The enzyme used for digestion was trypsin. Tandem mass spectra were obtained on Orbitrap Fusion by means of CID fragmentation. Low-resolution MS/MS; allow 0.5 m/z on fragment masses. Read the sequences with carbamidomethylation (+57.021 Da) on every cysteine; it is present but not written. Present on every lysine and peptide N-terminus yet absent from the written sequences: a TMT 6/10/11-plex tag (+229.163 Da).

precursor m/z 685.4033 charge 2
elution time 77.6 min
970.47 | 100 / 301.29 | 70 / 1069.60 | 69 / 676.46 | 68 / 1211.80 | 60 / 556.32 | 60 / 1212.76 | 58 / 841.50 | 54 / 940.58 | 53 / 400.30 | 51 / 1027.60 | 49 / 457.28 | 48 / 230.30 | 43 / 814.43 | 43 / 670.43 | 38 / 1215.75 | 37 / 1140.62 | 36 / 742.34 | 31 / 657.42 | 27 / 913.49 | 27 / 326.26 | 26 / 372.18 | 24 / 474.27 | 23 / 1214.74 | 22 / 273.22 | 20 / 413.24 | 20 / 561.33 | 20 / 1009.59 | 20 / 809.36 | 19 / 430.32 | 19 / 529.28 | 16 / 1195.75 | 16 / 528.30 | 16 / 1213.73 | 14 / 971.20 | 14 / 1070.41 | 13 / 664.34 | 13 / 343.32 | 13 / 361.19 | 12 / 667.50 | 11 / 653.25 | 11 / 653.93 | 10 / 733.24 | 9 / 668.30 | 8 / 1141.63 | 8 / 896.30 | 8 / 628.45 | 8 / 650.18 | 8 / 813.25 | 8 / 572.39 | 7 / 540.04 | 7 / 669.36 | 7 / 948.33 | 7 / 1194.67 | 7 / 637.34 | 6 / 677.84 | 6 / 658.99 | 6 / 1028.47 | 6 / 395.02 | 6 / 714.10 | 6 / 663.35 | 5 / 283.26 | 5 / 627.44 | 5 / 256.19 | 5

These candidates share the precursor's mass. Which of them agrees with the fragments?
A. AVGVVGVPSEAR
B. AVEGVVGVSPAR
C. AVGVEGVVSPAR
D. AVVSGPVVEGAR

Option C. The b and y ion matches total 9 for A, 11 for B, 17 for C and 5 for D.

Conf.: almost certain, 99%
Peak annotations:
ion	m/z
y10	970.47
b1	301.29
y11	1069.60
precursor-18^2	676.46
b4	556.32
b7	841.50
b8	940.58
b2	400.30
b9	1027.60
b3	457.28
y8	814.43
b6	742.34
a5	657.42
y9	913.49
y3-17	326.26
a2	372.18
a1	273.22
y4-17	413.24
b9-18	1009.59
y4	430.32
y5	529.28
b11	1195.75
a4	528.30
y11 13C	1070.41
y3 or y7^2	343.32
b5-18 or y7-18	667.50
y6	628.45
b9 13C	1028.47